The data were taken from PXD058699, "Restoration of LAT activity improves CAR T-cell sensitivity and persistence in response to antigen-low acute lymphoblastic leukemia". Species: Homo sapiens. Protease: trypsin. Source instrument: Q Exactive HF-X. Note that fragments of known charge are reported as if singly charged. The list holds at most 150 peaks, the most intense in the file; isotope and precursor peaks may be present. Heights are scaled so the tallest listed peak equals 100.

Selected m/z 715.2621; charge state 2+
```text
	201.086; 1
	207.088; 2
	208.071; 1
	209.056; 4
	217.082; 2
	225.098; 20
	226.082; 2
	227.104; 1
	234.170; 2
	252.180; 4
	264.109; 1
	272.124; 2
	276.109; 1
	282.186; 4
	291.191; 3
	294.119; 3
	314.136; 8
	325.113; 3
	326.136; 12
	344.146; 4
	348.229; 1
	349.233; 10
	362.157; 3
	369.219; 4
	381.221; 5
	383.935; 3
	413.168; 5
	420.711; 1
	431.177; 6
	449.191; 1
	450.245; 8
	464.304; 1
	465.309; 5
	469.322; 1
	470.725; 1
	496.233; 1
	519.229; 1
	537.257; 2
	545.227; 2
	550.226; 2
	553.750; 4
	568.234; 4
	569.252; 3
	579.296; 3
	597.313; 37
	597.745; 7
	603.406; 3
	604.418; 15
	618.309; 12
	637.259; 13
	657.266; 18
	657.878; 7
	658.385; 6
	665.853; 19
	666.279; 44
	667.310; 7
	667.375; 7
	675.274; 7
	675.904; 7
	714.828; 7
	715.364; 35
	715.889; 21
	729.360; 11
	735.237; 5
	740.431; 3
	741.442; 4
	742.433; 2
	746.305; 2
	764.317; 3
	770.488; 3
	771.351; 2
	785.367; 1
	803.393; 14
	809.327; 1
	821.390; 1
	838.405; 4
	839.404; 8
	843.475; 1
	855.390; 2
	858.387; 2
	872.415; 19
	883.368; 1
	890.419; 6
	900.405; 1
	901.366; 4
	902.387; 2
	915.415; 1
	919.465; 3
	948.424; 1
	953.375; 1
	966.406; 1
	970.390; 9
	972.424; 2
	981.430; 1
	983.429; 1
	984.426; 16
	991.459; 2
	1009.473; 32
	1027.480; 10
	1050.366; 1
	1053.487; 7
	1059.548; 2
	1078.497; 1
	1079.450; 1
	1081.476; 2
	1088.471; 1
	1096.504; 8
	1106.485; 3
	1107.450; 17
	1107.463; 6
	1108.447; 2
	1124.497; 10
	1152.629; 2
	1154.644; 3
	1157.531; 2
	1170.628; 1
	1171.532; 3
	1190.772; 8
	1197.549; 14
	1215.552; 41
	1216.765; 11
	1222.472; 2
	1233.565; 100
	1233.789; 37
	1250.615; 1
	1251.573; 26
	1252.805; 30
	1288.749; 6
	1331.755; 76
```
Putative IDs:
1) HSHS[Phospho]HS[Phospho]PMSTR[Label:13C(6)], 85%
2) HS[Phospho]HSHS[Phospho]PMSTR[Label:13C(6)], 15%
Mods: phosphorylation on S4, phosphorylation on S6 and a heavy SILAC label on R11
Cleavages seen: 7 of 10
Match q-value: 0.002
Protein: Transformer-2 protein homolog beta (TRA2B, P62995)
Protein positions: 94-104
Observed mass: 1428.510 Da
Residues the ladder does not order: H1-S2, P7-M8, T10-R11
Peak assignments (top candidate): 207.09 = b2-H2O, 225.10 = b2, 282.19 = y2, 344.15 = b3-H2O, 362.16 = b3, 369.22 = y3, 431.18 = b4-H3PO4, 568.23 = b5-H3PO4, 579.30 = y5-H2O, 597.31 = y5, 597.75 = y10-H3PO4 2+, 666.28 = precursor-H3PO4 2+, 735.24 = b6-H3PO4, 746.31 = y6-H2O, 764.32 = y6, 803.39 = y7-H3PO4, 883.37 = y7-H2O, 901.37 = y7, 970.39 = y8-H3PO4, 1050.37 = b9-H3PO4, 1107.45 = y9-H3PO4, 1108.45 = y9-H3PO4 iso1